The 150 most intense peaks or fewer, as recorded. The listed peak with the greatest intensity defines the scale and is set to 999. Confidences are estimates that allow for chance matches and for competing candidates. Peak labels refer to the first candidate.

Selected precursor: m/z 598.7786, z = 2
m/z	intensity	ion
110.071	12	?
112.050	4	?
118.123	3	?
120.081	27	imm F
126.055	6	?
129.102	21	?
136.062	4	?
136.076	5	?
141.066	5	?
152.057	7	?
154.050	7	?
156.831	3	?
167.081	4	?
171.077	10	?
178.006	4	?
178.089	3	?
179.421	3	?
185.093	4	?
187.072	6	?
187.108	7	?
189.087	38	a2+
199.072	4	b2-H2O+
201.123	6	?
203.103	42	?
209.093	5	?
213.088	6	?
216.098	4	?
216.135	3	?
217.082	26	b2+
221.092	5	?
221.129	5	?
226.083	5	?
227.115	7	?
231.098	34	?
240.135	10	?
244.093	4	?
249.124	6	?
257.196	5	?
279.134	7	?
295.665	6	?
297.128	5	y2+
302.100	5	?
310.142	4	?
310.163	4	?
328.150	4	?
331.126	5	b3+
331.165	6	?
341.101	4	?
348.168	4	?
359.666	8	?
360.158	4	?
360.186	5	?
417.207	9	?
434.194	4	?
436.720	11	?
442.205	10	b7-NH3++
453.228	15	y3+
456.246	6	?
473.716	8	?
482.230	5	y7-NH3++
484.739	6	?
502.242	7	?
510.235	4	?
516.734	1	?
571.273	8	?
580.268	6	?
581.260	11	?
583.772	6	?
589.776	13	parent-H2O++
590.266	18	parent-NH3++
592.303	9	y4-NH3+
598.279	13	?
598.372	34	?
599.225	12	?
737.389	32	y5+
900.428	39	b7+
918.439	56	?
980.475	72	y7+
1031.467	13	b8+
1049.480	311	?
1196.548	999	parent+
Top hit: SENEQRRMF (0.98)
Chemical formula: C48H77N17O17S
Mass error: +1.9 ppm
Intensity explained: 61%
Source protein: Pyrin and HIN domain-containing protein 1 (PYHIN1, Q6K0P9)
Taxon: Homo sapiens
Precursor neutral mass: 1195.543 Da
Stretches of unproven order: S1-E2, Q5-R6

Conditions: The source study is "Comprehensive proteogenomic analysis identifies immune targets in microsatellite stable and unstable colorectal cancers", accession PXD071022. Taxon: Homo sapiens. Conditions of this sample: material: primary tumor tissue (large intestine); clinical group: colorectal adenocarcinoma; extract: HLA class I peptides (W6/32 immunoprecipitation). Keep in mind that nobody digested this sample with a protease before measuring it. Recorded on Orbitrap Ascend.